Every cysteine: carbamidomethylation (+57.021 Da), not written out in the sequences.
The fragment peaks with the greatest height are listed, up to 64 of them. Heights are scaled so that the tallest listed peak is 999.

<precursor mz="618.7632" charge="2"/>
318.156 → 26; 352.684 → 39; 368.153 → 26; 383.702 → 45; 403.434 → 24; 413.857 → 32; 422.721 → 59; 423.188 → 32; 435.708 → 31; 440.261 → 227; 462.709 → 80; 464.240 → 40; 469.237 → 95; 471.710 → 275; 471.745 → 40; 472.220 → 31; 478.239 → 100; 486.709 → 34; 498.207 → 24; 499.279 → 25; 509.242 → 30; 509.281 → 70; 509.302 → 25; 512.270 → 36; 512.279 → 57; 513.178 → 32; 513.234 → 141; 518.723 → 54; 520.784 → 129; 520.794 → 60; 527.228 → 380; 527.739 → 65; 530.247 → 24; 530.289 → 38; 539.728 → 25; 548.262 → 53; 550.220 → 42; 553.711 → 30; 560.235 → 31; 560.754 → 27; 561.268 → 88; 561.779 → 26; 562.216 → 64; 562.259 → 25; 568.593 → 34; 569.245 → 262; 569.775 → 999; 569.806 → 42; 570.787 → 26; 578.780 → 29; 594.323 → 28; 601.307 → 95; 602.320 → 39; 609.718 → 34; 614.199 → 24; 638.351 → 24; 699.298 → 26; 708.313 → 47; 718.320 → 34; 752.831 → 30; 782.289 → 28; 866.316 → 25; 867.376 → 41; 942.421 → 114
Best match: IT[+79.9663]PHTS[+79.9663]PAPR
Match confidence: very high
Runners-up: nothing close
PTMs: phosphorylation on T2 and phosphorylation on S6; Elemental formula: C47H79N15O20P2; Share of listed intensity explained: 46%; Bonds covered: 5 of 9; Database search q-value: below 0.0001; Source protein: PAN2-PAN3 deadenylation complex subunit PAN3 (PAN3, Q58A45); Location: 349-358; Taxon: Homo sapiens; Observed mass: 1235.512 Da
Interpreted peaks: 569.775 (p-H3PO4++); 471.710 (y8++); 440.261 (y4); 513.234 (y9-H3PO4++); 942.421 (y8); 462.709 (y8-H2O++); 509.281 (y5-H3PO4); 562.216 (y9++); 422.721 (y8-H3PO4++); 708.313 (y6); 867.376 (b8-H3PO4); 423.188 (y7++); 553.711 (y9-NH3++); 699.298 (b6-H3PO4)

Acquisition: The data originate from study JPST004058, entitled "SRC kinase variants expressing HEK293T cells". Sample source (organism): Homo sapiens. The sample: strain: HEK293T; material: cell lysate; extract: TiO2 phosphopeptide enrichment. Proteins were proteolysed with trypsin.